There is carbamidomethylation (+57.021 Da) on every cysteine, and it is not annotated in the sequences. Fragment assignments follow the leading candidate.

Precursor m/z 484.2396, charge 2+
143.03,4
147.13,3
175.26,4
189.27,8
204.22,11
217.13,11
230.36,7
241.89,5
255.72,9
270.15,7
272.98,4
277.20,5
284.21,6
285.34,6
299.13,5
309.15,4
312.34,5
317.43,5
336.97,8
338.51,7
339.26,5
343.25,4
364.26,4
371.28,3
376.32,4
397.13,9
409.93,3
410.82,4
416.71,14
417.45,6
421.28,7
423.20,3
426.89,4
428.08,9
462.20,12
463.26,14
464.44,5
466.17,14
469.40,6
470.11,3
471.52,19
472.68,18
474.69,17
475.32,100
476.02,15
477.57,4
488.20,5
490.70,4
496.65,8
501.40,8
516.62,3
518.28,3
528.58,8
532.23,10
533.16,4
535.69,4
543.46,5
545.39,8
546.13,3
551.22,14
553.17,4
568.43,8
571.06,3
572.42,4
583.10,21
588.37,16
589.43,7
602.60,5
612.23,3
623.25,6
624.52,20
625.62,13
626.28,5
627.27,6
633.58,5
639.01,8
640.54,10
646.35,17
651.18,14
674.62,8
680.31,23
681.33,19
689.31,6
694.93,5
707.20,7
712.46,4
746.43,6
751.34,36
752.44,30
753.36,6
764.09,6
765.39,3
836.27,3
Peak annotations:
| m/z | ion |
|---|---|
| 147.13 | y1 |
| 204.22 | y2 |
| 217.13 | b2 |
| 270.15 | b3-H2O |
| 463.26 | y4-NH3 |
| 464.44 | y4-NH3 isotope |
| 470.11 | b5-H2O |
| 475.32 | precursor-H2O++ |
| 476.02 | precursor-NH3++ |
| 488.20 | b5 |
| 551.22 | y5 |
| 651.18 | b6 |
| 680.31 | y6 |
| 751.34 | y7 |
Peptide: DTAEAYLGK
Match probability: 99%
Modified residues: none | Molecular formula: C42H66N10O16 | Bonds covered: 7 of 8 | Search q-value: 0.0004 | Residues whose order the peaks leave open: D1-T2

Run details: Recorded for this sample: organism: Chlamydomonas reinhardtii; material: cells; medium: photoautotrophic, nitrogen-deficient, air with 5% CO2. Enzyme used for proteolysis: trypsin. Recorded on LTQ Orbitrap. Low-resolution MS/MS; allow 0.5 m/z on fragment masses.